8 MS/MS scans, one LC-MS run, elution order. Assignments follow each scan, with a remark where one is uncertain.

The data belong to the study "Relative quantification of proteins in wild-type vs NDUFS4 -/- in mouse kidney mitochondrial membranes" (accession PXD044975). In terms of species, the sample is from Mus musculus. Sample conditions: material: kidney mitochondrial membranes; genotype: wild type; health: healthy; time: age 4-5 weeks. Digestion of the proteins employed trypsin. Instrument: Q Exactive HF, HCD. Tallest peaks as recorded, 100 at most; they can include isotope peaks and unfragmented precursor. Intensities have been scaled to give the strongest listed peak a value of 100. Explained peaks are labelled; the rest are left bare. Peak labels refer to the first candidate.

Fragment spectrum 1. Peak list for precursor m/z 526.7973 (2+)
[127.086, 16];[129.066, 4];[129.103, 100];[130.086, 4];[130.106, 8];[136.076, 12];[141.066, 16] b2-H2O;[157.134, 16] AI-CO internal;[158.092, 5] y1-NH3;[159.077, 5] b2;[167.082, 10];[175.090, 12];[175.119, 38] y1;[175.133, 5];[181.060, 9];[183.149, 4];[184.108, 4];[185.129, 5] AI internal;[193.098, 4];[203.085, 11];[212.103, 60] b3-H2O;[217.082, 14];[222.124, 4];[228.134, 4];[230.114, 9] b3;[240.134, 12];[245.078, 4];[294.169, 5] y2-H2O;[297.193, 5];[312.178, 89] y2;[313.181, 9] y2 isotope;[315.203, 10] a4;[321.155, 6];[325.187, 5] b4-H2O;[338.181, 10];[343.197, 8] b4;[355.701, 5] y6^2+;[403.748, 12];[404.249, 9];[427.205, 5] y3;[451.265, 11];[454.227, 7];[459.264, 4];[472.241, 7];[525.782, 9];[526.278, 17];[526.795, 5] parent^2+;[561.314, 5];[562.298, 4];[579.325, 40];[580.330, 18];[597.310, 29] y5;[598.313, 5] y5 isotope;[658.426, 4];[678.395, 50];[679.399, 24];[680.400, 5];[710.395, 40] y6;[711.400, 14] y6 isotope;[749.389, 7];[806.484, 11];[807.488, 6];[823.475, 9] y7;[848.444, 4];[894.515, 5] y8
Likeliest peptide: GTAILAVDHR, probability 0.99
Modified residues: none
Molecular formula: C45H77N15O14
Monoisotopic mass: 1051.5774 Da
Precursor mass error: +2.5 ppm
Backbone bonds with an ion: 7 of 9
Cleavage: one end was not made by the enzyme

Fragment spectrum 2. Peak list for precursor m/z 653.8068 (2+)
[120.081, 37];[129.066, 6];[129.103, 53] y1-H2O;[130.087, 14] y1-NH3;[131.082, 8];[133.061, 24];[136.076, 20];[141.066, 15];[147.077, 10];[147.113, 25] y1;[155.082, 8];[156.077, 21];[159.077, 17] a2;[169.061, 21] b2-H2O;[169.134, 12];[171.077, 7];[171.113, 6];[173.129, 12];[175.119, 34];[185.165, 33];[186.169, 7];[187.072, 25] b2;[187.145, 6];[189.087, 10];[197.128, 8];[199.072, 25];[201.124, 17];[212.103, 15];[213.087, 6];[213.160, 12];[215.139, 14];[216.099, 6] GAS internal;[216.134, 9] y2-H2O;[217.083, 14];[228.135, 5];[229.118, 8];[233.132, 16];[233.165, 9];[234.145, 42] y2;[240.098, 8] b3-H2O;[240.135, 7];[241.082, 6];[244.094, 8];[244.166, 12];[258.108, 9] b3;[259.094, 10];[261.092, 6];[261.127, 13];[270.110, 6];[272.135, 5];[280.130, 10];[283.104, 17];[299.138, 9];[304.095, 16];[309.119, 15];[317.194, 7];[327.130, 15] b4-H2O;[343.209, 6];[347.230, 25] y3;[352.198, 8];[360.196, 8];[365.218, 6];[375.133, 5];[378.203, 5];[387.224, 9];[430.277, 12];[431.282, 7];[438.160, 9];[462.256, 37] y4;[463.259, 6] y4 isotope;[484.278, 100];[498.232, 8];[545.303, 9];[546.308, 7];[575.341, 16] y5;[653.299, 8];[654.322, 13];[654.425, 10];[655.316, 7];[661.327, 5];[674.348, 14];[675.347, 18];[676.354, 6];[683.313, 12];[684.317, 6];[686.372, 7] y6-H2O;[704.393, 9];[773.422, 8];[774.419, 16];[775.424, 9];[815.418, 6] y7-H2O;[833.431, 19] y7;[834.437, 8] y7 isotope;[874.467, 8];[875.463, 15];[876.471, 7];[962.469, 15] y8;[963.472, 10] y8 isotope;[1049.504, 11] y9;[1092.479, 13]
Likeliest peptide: EGASEEEIN[+0.9840]LSK, probability 0.99
Modified residues: deamidation on N9
Molecular formula: C53H87N13O25
Monoisotopic mass: 1305.5936 Da
Precursor mass error: +4.2 ppm
Backbone bonds with an ion: 9 of 11

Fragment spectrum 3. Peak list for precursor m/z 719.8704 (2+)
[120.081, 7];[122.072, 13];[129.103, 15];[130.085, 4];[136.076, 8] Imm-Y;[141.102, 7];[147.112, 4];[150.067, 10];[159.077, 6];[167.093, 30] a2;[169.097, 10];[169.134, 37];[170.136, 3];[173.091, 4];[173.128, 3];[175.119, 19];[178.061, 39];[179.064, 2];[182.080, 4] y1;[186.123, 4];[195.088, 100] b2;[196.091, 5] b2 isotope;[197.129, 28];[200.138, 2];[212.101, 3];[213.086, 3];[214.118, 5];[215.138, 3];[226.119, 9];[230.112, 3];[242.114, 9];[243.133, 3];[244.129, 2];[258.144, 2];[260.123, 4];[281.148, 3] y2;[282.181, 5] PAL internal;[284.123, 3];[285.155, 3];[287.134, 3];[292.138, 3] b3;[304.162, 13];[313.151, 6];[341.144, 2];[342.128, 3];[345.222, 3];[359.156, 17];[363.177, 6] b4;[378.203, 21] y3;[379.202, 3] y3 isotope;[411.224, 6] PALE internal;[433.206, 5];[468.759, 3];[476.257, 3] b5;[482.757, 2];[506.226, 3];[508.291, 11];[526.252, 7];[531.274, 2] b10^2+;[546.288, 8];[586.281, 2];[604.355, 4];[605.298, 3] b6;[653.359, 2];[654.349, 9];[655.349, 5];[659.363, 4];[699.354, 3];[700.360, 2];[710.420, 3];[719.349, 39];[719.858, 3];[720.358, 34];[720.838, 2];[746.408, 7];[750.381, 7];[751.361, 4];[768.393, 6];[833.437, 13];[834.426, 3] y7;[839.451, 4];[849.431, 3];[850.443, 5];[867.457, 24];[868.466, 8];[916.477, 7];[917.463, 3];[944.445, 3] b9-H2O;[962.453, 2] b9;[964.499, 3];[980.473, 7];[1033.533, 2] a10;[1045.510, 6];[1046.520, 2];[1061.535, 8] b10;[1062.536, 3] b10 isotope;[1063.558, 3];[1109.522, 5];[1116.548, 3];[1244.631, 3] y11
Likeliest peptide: GHPALEDKNVPVY, probability 0.99
Modified residues: none
Molecular formula: C65H99N17O20
Monoisotopic mass: 1437.7252 Da
Precursor mass error: +0.7 ppm
Backbone bonds with an ion: 9 of 12
Cleavage: one end was not made by the enzyme

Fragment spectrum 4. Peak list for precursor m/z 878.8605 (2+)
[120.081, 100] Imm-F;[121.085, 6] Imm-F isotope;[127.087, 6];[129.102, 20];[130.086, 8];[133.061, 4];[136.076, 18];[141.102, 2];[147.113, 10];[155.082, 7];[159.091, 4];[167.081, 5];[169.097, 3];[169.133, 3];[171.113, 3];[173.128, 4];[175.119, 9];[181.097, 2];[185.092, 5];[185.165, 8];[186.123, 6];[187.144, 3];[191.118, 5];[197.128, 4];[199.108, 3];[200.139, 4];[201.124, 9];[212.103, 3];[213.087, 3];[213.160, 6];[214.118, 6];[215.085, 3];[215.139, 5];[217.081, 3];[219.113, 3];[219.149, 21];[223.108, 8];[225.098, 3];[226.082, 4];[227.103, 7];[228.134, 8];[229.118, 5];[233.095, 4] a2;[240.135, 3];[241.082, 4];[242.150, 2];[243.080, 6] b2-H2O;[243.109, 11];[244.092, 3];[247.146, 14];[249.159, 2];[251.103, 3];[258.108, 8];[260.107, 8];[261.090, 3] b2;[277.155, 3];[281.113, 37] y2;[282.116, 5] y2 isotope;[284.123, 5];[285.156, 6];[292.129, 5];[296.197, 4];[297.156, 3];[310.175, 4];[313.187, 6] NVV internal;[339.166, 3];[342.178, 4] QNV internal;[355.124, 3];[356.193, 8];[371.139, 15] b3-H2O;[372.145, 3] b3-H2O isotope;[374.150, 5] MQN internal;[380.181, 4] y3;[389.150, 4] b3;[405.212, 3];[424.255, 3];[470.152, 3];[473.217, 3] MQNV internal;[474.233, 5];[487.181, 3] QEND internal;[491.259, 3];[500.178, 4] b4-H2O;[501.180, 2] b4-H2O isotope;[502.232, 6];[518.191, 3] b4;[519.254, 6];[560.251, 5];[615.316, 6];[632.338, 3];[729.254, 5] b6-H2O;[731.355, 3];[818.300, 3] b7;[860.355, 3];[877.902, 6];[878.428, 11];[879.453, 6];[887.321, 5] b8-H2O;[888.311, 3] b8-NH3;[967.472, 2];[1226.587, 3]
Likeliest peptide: EMQENDASMQNVVFD, probability 0.85
Modified residues: none
Molecular formula: C71H109N19O29S2
Monoisotopic mass: 1755.7080 Da
Precursor mass error: -0.9 ppm
Backbone bonds with an ion: 6 of 14
Cleavage: one end was not made by the enzyme

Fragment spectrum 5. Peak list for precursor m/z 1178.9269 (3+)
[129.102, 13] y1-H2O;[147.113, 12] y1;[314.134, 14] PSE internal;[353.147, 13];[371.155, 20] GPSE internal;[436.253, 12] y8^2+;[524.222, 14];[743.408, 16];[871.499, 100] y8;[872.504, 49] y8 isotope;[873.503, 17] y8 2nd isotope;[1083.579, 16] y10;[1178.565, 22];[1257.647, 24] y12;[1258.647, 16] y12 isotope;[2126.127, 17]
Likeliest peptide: IGPSEVENALMEHPAVSETAVISSPDPSRGEVVK via the M+3 peak, probability 0.50; alternatively IGPSEVEN[+0.9840]ALMEHPAVSETAVISSPDPSRGEVVK via the M+2 peak, probability 0.10
The 1 Da shift has two readings: isotope or deamidation.

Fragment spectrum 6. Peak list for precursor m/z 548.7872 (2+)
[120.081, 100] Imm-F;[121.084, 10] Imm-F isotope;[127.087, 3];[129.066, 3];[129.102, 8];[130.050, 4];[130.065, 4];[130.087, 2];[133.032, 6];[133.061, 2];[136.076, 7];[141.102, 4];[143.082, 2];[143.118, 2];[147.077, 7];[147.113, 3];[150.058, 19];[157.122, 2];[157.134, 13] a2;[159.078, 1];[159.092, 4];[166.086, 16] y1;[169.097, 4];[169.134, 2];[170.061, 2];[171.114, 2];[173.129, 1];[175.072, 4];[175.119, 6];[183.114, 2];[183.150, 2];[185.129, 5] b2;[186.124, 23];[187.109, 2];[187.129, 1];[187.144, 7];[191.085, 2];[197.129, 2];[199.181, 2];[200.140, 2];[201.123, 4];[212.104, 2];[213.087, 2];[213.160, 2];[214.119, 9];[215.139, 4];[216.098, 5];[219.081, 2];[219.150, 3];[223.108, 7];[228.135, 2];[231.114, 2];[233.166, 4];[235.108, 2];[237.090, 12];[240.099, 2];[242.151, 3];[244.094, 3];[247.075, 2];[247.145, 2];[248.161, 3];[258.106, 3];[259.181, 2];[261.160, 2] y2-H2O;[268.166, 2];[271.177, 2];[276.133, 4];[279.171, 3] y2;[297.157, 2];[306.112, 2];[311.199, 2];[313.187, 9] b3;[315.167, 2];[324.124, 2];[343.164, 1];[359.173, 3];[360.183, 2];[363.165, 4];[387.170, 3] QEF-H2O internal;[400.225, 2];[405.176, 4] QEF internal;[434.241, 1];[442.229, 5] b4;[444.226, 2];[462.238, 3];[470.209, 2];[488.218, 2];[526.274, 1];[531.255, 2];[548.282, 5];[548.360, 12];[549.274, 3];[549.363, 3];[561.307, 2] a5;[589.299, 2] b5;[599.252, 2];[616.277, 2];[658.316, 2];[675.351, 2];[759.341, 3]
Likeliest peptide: AIQEFQTLF, probability 0.70

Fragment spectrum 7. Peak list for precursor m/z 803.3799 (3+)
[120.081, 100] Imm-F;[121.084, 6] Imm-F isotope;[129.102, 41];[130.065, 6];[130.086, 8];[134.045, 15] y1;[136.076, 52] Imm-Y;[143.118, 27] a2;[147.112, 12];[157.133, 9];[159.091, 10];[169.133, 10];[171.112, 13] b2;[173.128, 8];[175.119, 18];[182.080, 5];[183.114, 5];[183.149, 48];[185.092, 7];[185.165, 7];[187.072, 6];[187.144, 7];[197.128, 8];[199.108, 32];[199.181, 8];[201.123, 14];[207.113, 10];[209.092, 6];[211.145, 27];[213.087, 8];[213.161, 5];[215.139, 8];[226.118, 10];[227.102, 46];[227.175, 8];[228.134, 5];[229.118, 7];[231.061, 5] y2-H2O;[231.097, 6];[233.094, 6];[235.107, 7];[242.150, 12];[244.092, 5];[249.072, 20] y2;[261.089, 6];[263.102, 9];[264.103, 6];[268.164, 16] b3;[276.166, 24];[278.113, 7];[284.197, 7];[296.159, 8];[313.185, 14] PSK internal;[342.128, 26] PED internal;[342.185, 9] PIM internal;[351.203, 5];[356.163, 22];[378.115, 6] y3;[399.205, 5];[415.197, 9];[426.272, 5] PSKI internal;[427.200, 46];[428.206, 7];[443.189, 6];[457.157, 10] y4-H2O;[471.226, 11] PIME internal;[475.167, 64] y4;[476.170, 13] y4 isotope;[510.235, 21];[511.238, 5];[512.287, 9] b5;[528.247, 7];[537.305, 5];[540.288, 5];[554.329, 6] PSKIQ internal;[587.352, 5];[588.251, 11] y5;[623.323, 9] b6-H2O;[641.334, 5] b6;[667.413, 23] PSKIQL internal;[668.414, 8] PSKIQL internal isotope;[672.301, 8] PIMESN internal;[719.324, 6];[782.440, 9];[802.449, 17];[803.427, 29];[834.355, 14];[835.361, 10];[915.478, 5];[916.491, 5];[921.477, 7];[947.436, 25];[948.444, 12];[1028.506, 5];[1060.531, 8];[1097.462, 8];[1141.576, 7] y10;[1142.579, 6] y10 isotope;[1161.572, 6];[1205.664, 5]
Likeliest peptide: GLPIMESNYFDPSKIQLPEDD, probability 0.99
Modified residues: none
Molecular formula: C107H162N24O37S
Monoisotopic mass: 2407.1253 Da
Precursor mass error: -3.1 ppm
Backbone bonds with an ion: 10 of 20
Cleavage: one end was not made by the enzyme

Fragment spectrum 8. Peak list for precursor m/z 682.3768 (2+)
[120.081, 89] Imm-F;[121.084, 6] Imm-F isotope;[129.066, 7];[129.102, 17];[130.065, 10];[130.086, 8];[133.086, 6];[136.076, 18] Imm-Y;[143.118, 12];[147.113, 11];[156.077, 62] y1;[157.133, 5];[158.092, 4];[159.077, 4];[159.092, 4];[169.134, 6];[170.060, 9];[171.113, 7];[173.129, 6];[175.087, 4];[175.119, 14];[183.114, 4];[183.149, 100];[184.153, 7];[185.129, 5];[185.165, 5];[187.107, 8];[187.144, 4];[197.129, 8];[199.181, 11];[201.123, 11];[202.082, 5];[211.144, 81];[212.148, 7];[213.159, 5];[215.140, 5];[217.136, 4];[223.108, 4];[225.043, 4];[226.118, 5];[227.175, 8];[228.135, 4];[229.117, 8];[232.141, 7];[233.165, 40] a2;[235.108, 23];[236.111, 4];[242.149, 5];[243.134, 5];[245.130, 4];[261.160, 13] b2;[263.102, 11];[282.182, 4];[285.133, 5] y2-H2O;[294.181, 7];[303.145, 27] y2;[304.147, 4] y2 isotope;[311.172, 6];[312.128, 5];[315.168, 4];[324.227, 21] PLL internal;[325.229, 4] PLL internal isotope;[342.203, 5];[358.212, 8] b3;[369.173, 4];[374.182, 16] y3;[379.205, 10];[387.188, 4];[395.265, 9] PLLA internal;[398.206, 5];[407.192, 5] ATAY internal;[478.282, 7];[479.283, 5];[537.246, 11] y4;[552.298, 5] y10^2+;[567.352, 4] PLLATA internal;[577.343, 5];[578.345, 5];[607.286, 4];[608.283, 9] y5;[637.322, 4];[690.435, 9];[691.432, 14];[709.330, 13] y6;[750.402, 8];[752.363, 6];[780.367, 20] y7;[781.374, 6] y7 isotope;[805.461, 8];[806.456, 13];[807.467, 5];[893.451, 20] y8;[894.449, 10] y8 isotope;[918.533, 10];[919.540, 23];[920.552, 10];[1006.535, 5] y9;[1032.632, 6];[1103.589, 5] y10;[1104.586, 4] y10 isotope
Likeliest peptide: LFPLLATAYAFH, probability 0.99
Modified residues: none
Molecular formula: C69H98N14O15
Monoisotopic mass: 1362.7336 Da
Precursor mass error: +4.0 ppm
Backbone bonds with an ion: 10 of 11
Cleavage: one end was not made by the enzyme